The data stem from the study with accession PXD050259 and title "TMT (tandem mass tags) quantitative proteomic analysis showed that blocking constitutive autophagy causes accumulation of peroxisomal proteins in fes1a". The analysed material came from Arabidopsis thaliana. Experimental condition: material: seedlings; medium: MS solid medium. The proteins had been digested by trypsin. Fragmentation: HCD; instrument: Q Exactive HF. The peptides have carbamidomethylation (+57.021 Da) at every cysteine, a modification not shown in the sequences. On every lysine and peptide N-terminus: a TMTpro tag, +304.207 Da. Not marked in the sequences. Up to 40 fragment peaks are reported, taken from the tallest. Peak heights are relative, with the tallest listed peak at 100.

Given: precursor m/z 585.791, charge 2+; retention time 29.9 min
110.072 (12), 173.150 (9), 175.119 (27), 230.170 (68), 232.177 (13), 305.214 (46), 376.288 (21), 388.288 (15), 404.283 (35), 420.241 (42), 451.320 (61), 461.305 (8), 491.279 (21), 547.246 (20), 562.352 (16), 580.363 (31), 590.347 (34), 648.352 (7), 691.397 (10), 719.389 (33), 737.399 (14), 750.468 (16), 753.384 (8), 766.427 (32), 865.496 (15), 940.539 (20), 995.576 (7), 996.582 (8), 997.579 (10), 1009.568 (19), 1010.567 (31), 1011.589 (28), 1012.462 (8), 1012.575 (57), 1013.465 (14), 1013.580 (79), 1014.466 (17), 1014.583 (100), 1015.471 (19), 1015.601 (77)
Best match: FGDENER
Match confidence: good, 90%
Modifications: only the fixed ones; Intensity explained: 9%; Bond coverage: 3 of 6; Observed mass: 1169.567 Da; Order not shown by the fragments: F1-D3, N5-E6
Assigned peaks: intact tag 305.214 | y1 175.119 | y4 547.246 | b4 753.384